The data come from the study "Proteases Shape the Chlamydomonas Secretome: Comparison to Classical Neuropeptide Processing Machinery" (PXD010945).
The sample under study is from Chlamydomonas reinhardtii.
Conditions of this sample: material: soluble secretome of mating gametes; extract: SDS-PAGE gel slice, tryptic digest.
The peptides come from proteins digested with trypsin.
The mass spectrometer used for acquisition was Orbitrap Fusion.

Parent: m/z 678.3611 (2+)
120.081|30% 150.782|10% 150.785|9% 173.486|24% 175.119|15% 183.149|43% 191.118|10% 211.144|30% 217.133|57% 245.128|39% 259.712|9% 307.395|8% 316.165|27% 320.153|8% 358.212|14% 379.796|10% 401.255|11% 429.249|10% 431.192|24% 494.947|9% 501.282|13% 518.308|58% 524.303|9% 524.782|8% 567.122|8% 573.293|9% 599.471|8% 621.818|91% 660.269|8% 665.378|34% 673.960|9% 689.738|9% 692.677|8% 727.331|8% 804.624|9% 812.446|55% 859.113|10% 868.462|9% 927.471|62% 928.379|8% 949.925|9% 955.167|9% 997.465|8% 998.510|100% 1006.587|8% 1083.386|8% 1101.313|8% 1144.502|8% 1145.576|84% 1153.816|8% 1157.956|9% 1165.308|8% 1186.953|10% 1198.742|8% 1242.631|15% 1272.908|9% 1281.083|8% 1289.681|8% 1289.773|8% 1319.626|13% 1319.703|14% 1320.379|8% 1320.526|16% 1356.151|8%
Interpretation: LPFADFFPVFR
Confidence in the match: almost certain, 99%
Molecular formula: C70H94N14O14; Calculated mass: 1354.7074 Da; Explained intensity: 67%; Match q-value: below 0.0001; From protein: NADH:ubiquinone oxidoreductase intermediate-associated protein 30 domain-containing protein (CHLRE_05g244800v5, A0A2K3DSB1); Location: 391-401; Order not shown by the fragments: P8-F10
Peak assignments: 120.081 = F immonium | 175.119 = y1 | 183.149 = a2 | 211.144 = b2 | 217.133 = internal PF-28 | 245.128 = internal PF | 316.165 = internal PFA | 358.212 = b3 | 401.255 = a4 | 429.249 = b4 | 431.192 = internal PFAD | 501.282 = y4-17 | 518.308 = y4 | 573.293 = y9^2+ | 621.818 = y10^2+ | 665.378 = y5 | 812.446 = y6 | 927.471 = y7 | 998.510 = y8 | 1145.576 = y9 | 1242.631 = y10